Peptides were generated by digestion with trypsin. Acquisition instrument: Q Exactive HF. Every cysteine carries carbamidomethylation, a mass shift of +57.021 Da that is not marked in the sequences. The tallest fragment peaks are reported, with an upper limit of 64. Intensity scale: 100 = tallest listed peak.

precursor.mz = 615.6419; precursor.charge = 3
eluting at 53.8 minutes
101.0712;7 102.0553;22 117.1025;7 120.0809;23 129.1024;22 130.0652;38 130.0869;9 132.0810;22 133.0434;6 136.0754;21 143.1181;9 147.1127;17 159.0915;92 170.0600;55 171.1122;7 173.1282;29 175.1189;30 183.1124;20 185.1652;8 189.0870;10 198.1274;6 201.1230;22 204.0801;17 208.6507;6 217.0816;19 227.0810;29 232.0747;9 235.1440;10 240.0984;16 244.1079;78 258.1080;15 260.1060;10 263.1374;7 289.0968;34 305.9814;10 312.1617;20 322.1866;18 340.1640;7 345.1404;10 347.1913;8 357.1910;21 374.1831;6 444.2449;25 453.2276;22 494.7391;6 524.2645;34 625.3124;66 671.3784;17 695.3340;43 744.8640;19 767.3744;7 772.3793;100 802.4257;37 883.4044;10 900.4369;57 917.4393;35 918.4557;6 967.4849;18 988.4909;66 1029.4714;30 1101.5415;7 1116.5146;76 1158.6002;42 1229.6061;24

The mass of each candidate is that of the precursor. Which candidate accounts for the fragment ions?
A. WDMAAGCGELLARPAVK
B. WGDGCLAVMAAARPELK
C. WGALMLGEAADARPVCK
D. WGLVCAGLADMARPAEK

Select D (WGLVCAGLADMARPAEK). Matches among the b and y ions: 2 for A, 2 for B, 2 for C and 13 for D.

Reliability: 99%
Matched peaks: 147.1127 is y(1); 347.1913 is y(3); 444.2449 is y(4); 671.3784 is y(6); 802.4257 is y(7); 917.4393 is y(8); 988.4909 is y(9); 494.7391 is y(9)++; 1158.6002 is y(11); 695.3340 is y(13)++; 744.8640 is y(14)++; 244.1079 is b(2); 357.1910 is b(3); 129.1024 is y(1)-H2O; 130.0869 is y(1)-NH3; 900.4369 is y(8)-NH3; 289.0968 is int. CAG; 102.0553 is imm(E); 133.0434 is imm(C(cam)); 159.0915 is imm(W)